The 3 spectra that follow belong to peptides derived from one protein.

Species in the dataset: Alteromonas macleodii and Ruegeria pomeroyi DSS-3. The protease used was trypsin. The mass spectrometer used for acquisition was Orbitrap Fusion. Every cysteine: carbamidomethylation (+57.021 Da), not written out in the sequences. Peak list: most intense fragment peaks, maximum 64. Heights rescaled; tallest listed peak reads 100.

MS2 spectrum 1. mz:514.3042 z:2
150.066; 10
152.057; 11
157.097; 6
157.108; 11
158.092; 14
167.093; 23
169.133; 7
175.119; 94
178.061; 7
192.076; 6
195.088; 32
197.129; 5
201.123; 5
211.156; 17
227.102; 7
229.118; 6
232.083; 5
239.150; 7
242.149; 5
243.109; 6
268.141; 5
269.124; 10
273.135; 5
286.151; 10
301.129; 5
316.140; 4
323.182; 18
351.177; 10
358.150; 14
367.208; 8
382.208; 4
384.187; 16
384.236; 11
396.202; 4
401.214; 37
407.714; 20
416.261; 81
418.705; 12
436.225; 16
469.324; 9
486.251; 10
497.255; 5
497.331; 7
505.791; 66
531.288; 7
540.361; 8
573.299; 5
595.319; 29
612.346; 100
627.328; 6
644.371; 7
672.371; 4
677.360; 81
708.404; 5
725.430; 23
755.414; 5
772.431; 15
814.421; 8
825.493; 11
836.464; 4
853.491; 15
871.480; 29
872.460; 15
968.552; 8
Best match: RVQIDLQR
Assignment confidence: very strong, 99%
Other possibilities: nothing close
Ion assignments:
150.066; 10 (?)
152.057; 11 (?)
157.097; 6 (?)
157.108; 11 (y_1-H2O)
158.092; 14 (y_1-NH3)
167.093; 23 (?)
169.133; 7 (?)
175.119; 94 (y_1)
178.061; 7 (?)
192.076; 6 (?)
195.088; 32 (?)
197.129; 5 (?)
201.123; 5 (internal-ID-CO)
211.156; 17 (?)
227.102; 7 (?)
229.118; 6 (internal-ID)
232.083; 5 (?)
239.150; 7 (b_2-NH3)
242.149; 5 (internal-QI)
243.109; 6 (?)
268.141; 5 (?)
269.124; 10 (?)
273.135; 5 (?)
286.151; 10 (y_2-NH3)
301.129; 5 (?)
316.140; 4 (?)
323.182; 18 (?)
351.177; 10 (?)
358.150; 14 (?)
367.208; 8 (b_3-NH3)
382.208; 4 (?)
384.187; 16 (?)
384.236; 11 (b_3)
396.202; 4 (?)
401.214; 37 (?)
407.714; 20 (?)
416.261; 81 (y_3)
418.705; 12 (?)
436.225; 16 (?)
469.324; 9 (?)
486.251; 10 (?)
497.255; 5 (?)
497.331; 7 (?)
505.791; 66 (precursor-NH3++)
531.288; 7 (y_4)
540.361; 8 (?)
573.299; 5 (?)
595.319; 29 (b_5-NH3)
612.346; 100 (b_5)
627.328; 6 (?)
644.371; 7 (y_5)
672.371; 4 (?)
677.360; 81 (?)
708.404; 5 (b_6-NH3)
725.430; 23 (b_6)
755.414; 5 (?)
772.431; 15 (y_6)
814.421; 8 (?)
825.493; 11 (a_7)
836.464; 4 (b_7-NH3)
853.491; 15 (b_7)
871.480; 29 (?)
872.460; 15 (?)
968.552; 8 (?)
Likely co-fragmented peptide: GVGHYLPER/2 at m/z 514.27, with 157.097 = b_2; 351.177 = b_4; 401.214 = y_3; 627.328 = b_6; 677.360 = y_5; 814.421 = y_6

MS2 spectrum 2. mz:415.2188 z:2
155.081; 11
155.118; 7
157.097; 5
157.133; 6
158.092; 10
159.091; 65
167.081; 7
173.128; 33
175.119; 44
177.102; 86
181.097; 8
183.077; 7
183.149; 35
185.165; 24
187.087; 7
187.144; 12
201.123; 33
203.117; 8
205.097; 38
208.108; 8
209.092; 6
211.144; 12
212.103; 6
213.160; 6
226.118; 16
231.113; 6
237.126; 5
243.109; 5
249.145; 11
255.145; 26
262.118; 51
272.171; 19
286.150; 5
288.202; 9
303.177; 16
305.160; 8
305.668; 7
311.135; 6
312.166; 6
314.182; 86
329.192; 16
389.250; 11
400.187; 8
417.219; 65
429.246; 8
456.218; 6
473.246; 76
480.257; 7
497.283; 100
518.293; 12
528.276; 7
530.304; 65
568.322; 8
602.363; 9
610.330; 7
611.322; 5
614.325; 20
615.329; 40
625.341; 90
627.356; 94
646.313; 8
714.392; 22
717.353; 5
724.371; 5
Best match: GFGAPQPR
Assignment confidence: very strong, 99%
Other possibilities: nothing close
Ion assignments:
155.081; 11 (?)
155.118; 7 (?)
157.097; 5 (?)
157.133; 6 (?)
158.092; 10 (y_1-NH3)
159.091; 65 (?)
167.081; 7 (?)
173.128; 33 (?)
175.119; 44 (y_1)
177.102; 86 (a_2)
181.097; 8 (?)
183.077; 7 (?)
183.149; 35 (?)
185.165; 24 (?)
187.087; 7 (b_2-H2O)
187.144; 12 (?)
201.123; 33 (?)
203.117; 8 (?)
205.097; 38 (b_2)
208.108; 8 (?)
209.092; 6 (?)
211.144; 12 (?)
212.103; 6 (?)
213.160; 6 (?)
226.118; 16 (internal-GAP)
231.113; 6 (?)
237.126; 5 (?)
243.109; 5 (?)
249.145; 11 (y_4++)
255.145; 26 (y_2-NH3)
262.118; 51 (b_3)
272.171; 19 (y_2)
286.150; 5 (?)
288.202; 9 (?)
303.177; 16 (?)
305.160; 8 (?)
305.668; 7 (?)
311.135; 6 (?)
312.166; 6 (?)
314.182; 86 (?)
329.192; 16 (?)
389.250; 11 (?)
400.187; 8 (?)
417.219; 65 (?)
429.246; 8 (?)
456.218; 6 (?)
473.246; 76 (?)
480.257; 7 (y_4-NH3)
497.283; 100 (y_4)
518.293; 12 (?)
528.276; 7 (?)
530.304; 65 (?)
568.322; 8 (y_5)
602.363; 9 (?)
610.330; 7 (?)
611.322; 5 (?)
614.325; 20 (?)
615.329; 40 (?)
625.341; 90 (y_6)
627.356; 94 (?)
646.313; 8 (?)
714.392; 22 (?)
717.353; 5 (?)
724.371; 5 (?)

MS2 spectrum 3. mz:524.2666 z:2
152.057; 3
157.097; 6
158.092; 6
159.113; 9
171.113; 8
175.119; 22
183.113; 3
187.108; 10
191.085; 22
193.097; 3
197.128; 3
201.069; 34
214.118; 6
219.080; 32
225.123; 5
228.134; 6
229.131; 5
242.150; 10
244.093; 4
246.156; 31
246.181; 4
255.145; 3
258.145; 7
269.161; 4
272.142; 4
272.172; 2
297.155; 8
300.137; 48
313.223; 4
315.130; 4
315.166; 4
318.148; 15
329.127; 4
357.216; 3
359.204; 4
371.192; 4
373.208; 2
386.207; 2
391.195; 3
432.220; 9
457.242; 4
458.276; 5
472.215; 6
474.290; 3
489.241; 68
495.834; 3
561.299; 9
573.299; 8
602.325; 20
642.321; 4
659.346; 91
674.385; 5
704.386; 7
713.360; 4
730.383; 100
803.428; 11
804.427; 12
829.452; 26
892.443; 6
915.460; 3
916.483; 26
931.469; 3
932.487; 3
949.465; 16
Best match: MSVAGIGGEAR
Assignment confidence: very strong, 99%
Other possibilities: nothing close
Ion assignments:
152.057; 3 (?)
157.097; 6 (?)
158.092; 6 (y_1-NH3)
159.113; 9 (internal-SV-CO)
171.113; 8 (internal-VA)
175.119; 22 (y_1)
183.113; 3 (?)
187.108; 10 (internal-SV)
191.085; 22 (a_2)
193.097; 3 (?)
197.128; 3 (?)
201.069; 34 (b_2-H2O)
214.118; 6 (?)
219.080; 32 (b_2)
225.123; 5 (?)
228.134; 6 (internal-VAG)
229.131; 5 (y_2-NH3)
242.150; 10 (internal-AGI)
244.093; 4 (internal-GGE)
246.156; 31 (y_2)
246.181; 4 (?)
255.145; 3 (?)
258.145; 7 (internal-SVA)
269.161; 4 (?)
272.142; 4 (?)
272.172; 2 (?)
297.155; 8 (?)
300.137; 48 (b_3-H2O)
313.223; 4 (?)
315.130; 4 (internal-GGEA)
315.166; 4 (internal-SVAG)
318.148; 15 (b_3)
329.127; 4 (?)
357.216; 3 (?)
359.204; 4 (?)
371.192; 4 (?)
373.208; 2 (?)
386.207; 2 (?)
391.195; 3 (?)
432.220; 9 (y_4)
457.242; 4 (?)
458.276; 5 (?)
472.215; 6 (y_5-NH3)
474.290; 3 (?)
489.241; 68 (y_5)
495.834; 3 (?)
561.299; 9 (?)
573.299; 8 (?)
602.325; 20 (y_6)
642.321; 4 (y_7-NH3)
659.346; 91 (y_7)
674.385; 5 (?)
704.386; 7 (?)
713.360; 4 (y_8-NH3)
730.383; 100 (y_8)
803.428; 11 (?)
804.427; 12 (?)
829.452; 26 (y_9)
892.443; 6 (?)
915.460; 3 (?)
916.483; 26 (y_10)
931.469; 3 (?)
932.487; 3 (?)
949.465; 16 (?)

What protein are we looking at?
Periplasmic serine protease, DO/DeqQ family (SPO0514, Q5LW29, Ruegeria pomeroyi).

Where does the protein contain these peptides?
GFGAPQPR (73-80), MSVAGIGGEAR (327-337), RVQIDLQR (442-449).

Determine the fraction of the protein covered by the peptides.
They account for 27 of the protein's 460 residues (6%).